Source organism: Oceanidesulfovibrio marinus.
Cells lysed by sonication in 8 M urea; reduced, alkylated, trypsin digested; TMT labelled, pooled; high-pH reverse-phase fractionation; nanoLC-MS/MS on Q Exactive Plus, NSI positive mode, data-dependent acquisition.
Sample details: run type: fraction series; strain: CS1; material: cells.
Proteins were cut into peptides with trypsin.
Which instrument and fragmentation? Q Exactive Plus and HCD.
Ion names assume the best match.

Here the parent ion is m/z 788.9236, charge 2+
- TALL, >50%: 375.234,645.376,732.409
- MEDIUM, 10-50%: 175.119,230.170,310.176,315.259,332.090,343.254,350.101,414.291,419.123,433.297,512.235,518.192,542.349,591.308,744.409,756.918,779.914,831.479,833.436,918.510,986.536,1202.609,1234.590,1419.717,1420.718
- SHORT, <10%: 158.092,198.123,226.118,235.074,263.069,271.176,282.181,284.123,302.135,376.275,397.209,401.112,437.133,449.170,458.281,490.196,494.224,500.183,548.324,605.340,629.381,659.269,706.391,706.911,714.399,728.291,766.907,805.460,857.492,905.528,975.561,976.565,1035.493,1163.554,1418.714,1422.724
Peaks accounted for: [(175.12, "y1 +R"), (375.23, "y3 +SL"), (591.31, "y5 +TD"), (833.44, "y7 +IE"), (1035.49, "y9 +SD"), (1163.55, "y10 +Q"), (1234.59, "y11 +A"), (343.25, "b1 +[+229.1629]-I"), (414.29, "b2 +A"), (542.35, "b3 +Q"), (629.38, "b4 +S"), (744.41, "b5 +D"), (857.49, "b6 +I"), (986.54, "b7 +E"), (1202.61, "b9 +TD"), (158.09, "y1-NH3"), (271.18, "y2-NH3"), (315.26, "a1"), (779.91, "precursor-H2O(2+)"), (230.17, "intact tag")]
Proposed sequence: [+229.1629]-IAQSDIETDSLR
Conf.: high
PTMs: a TMT 6/10/11-plex tag on the N-terminus
Error: +1.2 ppm
Explained intensity: 38%
Bond coverage: 9 of 11
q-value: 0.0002
Neutral mass: 1575.833 Da